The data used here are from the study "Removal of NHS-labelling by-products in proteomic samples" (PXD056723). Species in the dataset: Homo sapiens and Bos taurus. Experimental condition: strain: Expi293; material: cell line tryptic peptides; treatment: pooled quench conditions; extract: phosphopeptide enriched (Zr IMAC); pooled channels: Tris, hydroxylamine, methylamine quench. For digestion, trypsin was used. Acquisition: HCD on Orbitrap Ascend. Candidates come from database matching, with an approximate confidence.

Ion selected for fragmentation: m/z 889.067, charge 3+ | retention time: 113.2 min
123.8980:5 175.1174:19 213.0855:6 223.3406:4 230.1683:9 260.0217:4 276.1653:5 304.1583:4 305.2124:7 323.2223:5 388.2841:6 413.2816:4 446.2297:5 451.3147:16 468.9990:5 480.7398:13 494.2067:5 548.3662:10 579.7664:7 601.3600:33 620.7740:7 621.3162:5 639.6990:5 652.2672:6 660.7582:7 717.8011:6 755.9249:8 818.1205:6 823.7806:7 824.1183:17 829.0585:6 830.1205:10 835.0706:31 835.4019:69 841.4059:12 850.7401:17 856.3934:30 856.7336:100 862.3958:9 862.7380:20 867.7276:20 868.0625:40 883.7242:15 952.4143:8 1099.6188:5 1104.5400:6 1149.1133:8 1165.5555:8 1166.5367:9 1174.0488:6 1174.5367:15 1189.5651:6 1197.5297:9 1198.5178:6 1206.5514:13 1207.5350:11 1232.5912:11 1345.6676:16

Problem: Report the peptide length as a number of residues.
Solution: 19 residues long.

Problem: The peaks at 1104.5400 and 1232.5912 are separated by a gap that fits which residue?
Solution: Gap 128.0512: glutamine (Q), residue mass 128.0586.

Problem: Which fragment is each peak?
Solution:
175.1174  y1
304.1583  y2
601.3600  y5
1104.5400  y9
1232.5912  y10
1345.6676  y11
621.3162  b3
446.2297  b5++
660.7582  b8++
480.7398  b6-H3PO4++
856.3934  precursor-H3PO4+++
867.7276  precursor-CH4SO+++
305.2124  intact tag
868.0625  precursor-CH4SO+++ isotope

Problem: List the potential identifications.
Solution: [TMTpro]-SNDRNS[Phospho]M[Oxidation]DIQC[Carbamidomethyl]EVDALLER
Reliability: 98%